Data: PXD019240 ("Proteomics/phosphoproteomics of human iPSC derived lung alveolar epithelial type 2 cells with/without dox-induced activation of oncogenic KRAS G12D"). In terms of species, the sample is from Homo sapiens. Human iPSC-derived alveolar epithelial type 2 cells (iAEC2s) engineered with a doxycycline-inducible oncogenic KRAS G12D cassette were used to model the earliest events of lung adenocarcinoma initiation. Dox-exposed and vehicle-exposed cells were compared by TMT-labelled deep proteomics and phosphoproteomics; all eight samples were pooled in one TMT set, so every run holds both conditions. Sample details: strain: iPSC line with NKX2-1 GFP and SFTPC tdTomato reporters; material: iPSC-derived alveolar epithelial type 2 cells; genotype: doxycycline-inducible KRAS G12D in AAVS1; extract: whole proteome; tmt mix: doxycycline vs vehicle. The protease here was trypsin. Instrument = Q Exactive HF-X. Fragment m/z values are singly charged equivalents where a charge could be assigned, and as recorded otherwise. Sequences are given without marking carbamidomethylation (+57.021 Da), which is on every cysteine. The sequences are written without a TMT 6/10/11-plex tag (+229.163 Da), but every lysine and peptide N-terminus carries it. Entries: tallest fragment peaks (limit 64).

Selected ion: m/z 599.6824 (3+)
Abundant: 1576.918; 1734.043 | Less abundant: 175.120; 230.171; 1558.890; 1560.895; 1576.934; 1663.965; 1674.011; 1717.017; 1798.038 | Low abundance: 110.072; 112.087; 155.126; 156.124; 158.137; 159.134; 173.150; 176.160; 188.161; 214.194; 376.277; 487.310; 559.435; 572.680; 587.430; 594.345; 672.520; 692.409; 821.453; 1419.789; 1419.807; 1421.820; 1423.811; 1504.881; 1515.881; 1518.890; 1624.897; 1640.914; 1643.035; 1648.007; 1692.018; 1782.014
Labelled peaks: immonium R-NH3 (112.087), y1 (175.120), tag ion (230.171), a1 (559.435), b1 (587.430), a2 (672.520), y3 (692.409), y4 (821.453)
Ranking:
- KLM[+15.9949]EECKR [90%]
Mass error: -0.2 ppm
Explained intensity: 12%
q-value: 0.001
Protein: Vesicle-associated membrane protein-associated protein A (VAPA, Q9P0L0)
Position in protein: 174-181
Taxon: Homo sapiens
Measured neutral mass: 1796.025 Da
Residues whose order the peaks leave open: L2-E4, C6-K7